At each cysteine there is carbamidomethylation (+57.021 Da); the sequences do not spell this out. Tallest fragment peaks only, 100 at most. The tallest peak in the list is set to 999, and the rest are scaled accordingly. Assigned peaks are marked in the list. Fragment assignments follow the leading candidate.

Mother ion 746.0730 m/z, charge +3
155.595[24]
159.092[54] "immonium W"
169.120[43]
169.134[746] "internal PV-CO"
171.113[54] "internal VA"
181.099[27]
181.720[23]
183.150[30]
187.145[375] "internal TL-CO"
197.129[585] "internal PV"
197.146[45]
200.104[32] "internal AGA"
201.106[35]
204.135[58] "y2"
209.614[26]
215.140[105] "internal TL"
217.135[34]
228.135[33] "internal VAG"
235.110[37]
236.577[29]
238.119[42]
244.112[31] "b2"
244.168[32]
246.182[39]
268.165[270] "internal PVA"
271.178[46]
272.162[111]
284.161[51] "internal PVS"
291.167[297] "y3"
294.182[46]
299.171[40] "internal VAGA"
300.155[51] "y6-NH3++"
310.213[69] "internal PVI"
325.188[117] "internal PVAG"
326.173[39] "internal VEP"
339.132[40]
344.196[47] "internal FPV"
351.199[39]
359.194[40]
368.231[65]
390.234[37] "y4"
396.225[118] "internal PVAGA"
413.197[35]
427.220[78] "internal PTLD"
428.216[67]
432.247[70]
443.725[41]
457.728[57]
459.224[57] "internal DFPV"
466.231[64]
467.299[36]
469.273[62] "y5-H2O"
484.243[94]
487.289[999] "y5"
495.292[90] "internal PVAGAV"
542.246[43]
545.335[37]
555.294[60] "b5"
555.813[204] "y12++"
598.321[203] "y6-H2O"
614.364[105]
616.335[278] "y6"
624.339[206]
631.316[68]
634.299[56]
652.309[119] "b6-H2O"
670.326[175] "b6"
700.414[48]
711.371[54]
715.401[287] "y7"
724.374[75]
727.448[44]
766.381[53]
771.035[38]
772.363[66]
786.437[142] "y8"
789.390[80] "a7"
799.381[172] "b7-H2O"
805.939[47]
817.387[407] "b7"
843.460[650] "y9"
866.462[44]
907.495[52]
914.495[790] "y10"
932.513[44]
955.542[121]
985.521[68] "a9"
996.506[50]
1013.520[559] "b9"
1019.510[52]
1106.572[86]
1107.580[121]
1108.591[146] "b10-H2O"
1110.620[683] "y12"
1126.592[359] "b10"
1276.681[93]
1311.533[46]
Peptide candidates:
* WGPTLDFPVIPVAGAVEPVSGK	secure
Formula: C106H162N24O29; Precursor error: +1.4 ppm; Intensity explained: 77%; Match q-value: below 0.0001; Order taken from the database: W1-G2, P3-L5, P8-V9, P11-V12, G21-K22

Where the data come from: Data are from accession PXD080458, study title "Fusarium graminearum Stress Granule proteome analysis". The sample was taken from Fusarium graminearum. Conditions of this sample: extract: stress granule-enriched fraction. The peptides come from proteins digested with trypsin. Source instrument: Q Exactive.